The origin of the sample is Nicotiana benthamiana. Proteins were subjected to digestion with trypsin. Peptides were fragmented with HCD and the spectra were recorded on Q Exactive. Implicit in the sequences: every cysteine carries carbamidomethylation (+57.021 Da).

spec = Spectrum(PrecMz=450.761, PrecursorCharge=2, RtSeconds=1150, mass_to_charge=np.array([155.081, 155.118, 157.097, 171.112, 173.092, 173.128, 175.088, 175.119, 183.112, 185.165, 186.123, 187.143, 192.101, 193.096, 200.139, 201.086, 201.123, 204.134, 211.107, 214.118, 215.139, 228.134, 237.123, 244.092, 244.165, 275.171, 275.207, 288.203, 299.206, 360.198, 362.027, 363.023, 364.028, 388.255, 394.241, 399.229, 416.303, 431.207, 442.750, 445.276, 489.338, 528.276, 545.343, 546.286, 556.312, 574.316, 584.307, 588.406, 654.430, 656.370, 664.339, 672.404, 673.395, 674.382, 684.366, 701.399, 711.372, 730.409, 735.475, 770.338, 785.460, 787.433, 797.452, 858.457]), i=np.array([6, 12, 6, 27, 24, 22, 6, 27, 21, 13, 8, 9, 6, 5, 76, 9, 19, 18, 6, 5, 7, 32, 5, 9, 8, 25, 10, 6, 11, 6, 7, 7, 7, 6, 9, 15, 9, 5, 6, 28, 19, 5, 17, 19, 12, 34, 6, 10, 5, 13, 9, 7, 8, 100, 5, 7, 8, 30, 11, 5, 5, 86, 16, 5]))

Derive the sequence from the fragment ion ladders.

The uncharged mass of the precursor at m/z 450.761 (2+) is 899.507 Da.

y series from the C-terminal end, starting value H2O + H+ (19.018):
y2 204.134: +185.116 = a gap (could be G + K, in either order)
y3 275.171: +71.037 = A
y4 388.255: +113.084 = L/I
y5 445.276: +57.021 = G
y6 574.316: +129.040 = E
y? 730.409: +156.093 = a gap (could be R, or G + V, in either order)
y? 787.433: +57.024 = G
Between the last y ion and the whole peptide (MH+): 113.08 = L/I

b ladder, starting at 1.007 for a proton, read from the N-terminus:
b2 171.112: +170.105 = a gap (could be A + V, or G + L/I, in either order)
b3 228.134: +57.022 = G

Across the two ladders, b 228.134 to the complement of y 574.316: 99.07 = V

Partial sequence: LGGVEGLA(185.116 Da). Each L may be isoleucine.

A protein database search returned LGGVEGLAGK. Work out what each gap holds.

185.116: GK, 185.116 by calculation
Its calculated mass is 899.508 Da, and the precursor gives 899.507.

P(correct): 99%
Peak labels: y2 +GK at 204.134; y3 +A at 275.171; y4 +L at 388.255; y5 +G at 445.276; y6 +E at 574.316; y8 +GV at 730.409; y9 +G at 787.433; b2 +LG at 171.112; b3 +G at 228.134; y2-H2O at 186.123; y6-H2O at 556.312; a3 at 200.139; int GGV at 214.118